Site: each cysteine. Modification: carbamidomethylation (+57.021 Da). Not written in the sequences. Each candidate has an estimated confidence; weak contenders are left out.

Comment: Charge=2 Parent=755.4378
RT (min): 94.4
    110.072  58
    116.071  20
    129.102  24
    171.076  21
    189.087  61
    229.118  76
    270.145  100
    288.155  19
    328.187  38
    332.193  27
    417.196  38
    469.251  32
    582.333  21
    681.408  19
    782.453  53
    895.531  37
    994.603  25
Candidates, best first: {"STVEVVLTVLHAGGK": "99%"}
Formula: C67H116N18O21; Theoretical neutral mass: 1508.8562 Da; Intensity explained: 97%; Cleavages seen: 10 of 14; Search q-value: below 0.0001; From protein: DNA gyrase subunit B (gyrB, A0A4Y3QPB6); Observed mass: 1508.861 Da
What each peak is:
y4 332.19
y5 469.25
y6 582.33
y7 681.41
y8 782.45
y9 895.53
y10 994.60
b2 189.09
b3 288.16
b4 417.20
y1-H2O 129.10
b2-H2O 171.08
b3-H2O 270.15
int. VE 229.12
int. VEV 328.19
imm. H 110.07

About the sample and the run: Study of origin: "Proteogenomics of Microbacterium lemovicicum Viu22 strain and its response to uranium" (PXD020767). Biological source: Microbacterium sp. LEw-1055. Experimental condition: strain: Viu22. Cleaved with trypsin. Instrument = Q Exactive HF.